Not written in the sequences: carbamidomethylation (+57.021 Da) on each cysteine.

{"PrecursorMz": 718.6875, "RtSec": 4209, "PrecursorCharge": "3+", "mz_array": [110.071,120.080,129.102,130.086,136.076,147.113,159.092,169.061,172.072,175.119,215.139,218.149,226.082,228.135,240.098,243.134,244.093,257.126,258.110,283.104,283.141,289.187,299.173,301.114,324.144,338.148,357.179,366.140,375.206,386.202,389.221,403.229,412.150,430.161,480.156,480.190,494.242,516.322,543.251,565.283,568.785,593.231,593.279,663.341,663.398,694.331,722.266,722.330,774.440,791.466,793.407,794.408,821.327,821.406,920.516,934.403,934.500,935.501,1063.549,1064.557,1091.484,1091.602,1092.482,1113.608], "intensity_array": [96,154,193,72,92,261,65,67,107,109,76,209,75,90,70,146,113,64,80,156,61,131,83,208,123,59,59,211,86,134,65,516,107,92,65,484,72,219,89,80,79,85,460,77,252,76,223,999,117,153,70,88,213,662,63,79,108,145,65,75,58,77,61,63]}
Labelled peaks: 147.113 = y1 +K, 218.149 = y2 +A, 289.187 = y3 +A, 403.229 = y4 +N, 366.140 = b3 +[Acetyl]-GEH, 129.102 = y1-H2O, 130.086 = y1-NH3, 386.202 = y4-NH3, 338.148 = a3, 257.126 = int(NAA), 283.104 = int(EGN-H2O), 299.173 = int(INA), 301.114 = int(EGN), 357.179 = int(NIE), 375.206 = int(FIN), 389.221 = int(QFI), 110.071 = imm H, 120.080 = imm F
Match: [Acetyl]-GEHNIEVLEGNEQFINAAK, highly likely, 90%
Mods: acetylation on the N-terminus
Elemental formula: C93H144N26O33
Precursor mass error: +0.8 ppm
Intensity explained: 29%
Bonds covered: 5 of 18

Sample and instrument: Taxonomy: Homo sapiens. Recorded for this sample: clinical group: histologically normal; time: adult; material: pancreas; extract: SDS-PAGE gel protein fractionation; method: gel fractionation, LTQ Orbitrap Elite; fraction: 19. The technique used to fragment the peptides was HCD.